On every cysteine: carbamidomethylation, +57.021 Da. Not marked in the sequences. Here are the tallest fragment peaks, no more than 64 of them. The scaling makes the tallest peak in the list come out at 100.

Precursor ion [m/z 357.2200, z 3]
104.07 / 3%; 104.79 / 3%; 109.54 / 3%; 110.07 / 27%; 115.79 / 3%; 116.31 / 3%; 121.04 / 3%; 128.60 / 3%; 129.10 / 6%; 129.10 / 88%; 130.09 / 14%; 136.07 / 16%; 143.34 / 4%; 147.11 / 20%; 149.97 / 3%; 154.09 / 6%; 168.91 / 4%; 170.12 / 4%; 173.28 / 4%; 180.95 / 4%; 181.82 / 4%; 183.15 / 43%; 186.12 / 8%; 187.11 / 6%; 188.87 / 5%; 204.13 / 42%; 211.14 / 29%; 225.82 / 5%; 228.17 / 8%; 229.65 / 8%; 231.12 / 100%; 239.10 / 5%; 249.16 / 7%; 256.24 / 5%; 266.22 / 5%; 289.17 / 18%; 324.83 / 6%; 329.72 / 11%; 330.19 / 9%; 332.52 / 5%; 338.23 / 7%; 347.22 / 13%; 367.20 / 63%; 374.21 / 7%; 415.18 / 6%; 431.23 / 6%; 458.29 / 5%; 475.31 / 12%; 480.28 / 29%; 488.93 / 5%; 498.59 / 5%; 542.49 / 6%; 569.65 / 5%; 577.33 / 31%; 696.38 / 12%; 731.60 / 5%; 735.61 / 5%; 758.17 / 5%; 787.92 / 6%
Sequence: KVKHPLYGK
Confidence: 99%
Precursor mass error: -5.8 ppm | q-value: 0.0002 | From protein: Small ribosomal subunit protein uS17 (rpsQ, A5FMZ1) | Precursor neutral mass: 1068.638 Da | Residues whose order the peaks leave open: K1-V2, K3-H4
Ions assigned: Imm-H (110.07), y_1-H2O (129.10), y_1-NH3 (130.09), Imm-Y (136.07), y_1 (147.11), b_3-NH3^2 (170.12), y_2-H2O (186.12), y_2-NH3 (187.11), y_2 (204.13), b_2-NH3 (211.14), b_2 (228.17), y_5^2 (289.17), y_3 (367.20), int. PLY (374.21), int. PLYG (431.23), b_4-H2O (475.31), y_4 (480.28), y_5 (577.33)

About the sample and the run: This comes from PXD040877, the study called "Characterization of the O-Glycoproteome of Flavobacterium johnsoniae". Biological source: Flavobacterium johnsoniae UW101. Sample details: strain: UW101; material: soluble fraction; extract: SDS-PAGE gel bands, trypsin digest. The proteins underwent trypsin digestion. The instrument was Orbitrap Fusion Lumos.